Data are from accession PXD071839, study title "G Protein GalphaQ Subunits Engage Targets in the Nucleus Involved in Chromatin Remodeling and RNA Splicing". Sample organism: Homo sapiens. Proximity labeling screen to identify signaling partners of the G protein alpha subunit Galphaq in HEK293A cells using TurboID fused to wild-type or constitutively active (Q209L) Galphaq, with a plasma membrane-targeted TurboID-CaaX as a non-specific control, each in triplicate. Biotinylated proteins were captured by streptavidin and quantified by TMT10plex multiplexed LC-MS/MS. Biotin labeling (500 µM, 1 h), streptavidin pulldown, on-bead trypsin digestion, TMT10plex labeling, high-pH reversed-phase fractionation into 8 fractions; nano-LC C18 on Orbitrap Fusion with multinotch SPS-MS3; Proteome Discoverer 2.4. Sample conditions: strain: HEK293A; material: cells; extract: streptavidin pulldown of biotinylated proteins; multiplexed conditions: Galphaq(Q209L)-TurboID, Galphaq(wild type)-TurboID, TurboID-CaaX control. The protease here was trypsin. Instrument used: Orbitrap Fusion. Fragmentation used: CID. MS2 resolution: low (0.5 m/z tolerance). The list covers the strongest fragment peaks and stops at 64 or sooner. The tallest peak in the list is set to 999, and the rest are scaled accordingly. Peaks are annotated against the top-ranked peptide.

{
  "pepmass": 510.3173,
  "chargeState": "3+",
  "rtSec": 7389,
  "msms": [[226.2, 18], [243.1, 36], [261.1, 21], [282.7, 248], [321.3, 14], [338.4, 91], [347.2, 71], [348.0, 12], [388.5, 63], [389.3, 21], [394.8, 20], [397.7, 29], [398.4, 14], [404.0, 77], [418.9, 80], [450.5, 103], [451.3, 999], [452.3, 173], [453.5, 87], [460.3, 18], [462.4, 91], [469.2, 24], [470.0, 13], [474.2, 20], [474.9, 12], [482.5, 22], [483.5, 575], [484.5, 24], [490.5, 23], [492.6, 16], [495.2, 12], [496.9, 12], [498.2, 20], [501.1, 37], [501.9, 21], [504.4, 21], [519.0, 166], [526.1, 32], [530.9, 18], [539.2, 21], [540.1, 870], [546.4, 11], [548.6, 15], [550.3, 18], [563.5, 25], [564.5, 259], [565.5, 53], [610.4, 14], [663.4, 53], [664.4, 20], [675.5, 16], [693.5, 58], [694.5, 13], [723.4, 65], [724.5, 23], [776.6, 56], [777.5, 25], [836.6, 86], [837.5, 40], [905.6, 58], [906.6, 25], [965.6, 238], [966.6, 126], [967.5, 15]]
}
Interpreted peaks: 282.7: y2++ | 404.0: y4++ | 451.3: y1 | 483.5: b6++ | 540.1: b7++ | 564.5: y2 | 723.4: b4 | 724.5: b4 isotope | 965.6: b6 | 966.6: b6 isotope
Possible peptides:
* (tmtpro)-FISANQLK(tmtpro) 99%
Formula: C58[13C]14H119N13[15N]4O18
Monoisotopic mass: 1527.9270 Da
Matched intensity: 63%
Bonds covered: 3 of 7
From protein: PR domain zinc finger protein 5 (PRDM5, Q9NQX1)
Protein positions: 329-336
Organism: Homo sapiens
Precursor neutral mass: 1527.930 Da
Residues the ladder does not order: F1-A4, N5-Q6